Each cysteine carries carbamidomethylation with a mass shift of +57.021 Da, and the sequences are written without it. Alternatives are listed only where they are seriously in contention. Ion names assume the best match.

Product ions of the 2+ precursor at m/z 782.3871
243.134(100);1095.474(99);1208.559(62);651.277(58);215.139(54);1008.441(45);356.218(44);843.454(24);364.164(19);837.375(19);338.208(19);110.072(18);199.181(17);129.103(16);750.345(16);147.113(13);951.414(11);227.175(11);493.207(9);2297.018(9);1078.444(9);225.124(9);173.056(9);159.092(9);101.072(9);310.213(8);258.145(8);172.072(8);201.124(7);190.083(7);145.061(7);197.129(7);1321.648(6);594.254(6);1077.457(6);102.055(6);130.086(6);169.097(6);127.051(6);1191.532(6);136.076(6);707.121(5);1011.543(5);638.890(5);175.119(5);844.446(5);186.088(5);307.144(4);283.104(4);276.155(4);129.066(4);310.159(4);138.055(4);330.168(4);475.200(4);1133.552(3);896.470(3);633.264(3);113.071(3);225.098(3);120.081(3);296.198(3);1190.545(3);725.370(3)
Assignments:
y1 +K: 147.11
y2 +C: 307.14
y3 +G: 364.16
y4 +E: 493.21
y5 +T: 594.25
y6 +G: 651.28
y7 +V: 750.35
y8 +S: 837.38
y9 +N: 951.41
y10 +G: 1008.44
y11 +S: 1095.47
y12 +L: 1208.56
y13 +I: 1321.65
b2 +EL: 243.13
b3 +I: 356.22
y1-H2O: 129.10
y1-NH3: 130.09
y4-H2O: 475.20
y6-H2O: 633.26
y11-H2O: 1077.46
y11-NH3: 1078.44
y12-H2O: 1190.55
y12-NH3: 1191.53
b2-H2O: 225.12
b3-H2O: 338.21
b9-NH3: 896.47
a1: 102.06
a2: 215.14
int(SG-H2O): 127.05
int(SG): 145.06
int(GN): 172.07
int(LI-CO): 199.18
int(LS): 201.12
int(LI): 227.18
int(LSG): 258.15
Peptide: ELILSGNSVGTEGCK
Confidence in the match: 0.99
PTMs: only the fixed ones; Error: -0.9 ppm; Backbone bonds with an ion: 13 of 14; Protein match: Paraflagellar rod component (Tb10.6k15.0810, Q38A18); Taxon: Trypanosoma brucei; Neutral mass: 1562.760 Da; Order not fixed by the main ion series: E1-L2

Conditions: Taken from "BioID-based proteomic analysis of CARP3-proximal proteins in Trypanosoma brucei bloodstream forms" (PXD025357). Source organism: Trypanosoma brucei. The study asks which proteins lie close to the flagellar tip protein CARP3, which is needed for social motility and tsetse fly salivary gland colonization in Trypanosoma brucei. Sample details: material: cells; time: bloodstream form. Peptides were generated by digestion with trypsin. What were the spectra measured on? Q Exactive. The peak lists were processed by MaxQuant, which moves fragments of known charge to their 1+ m/z.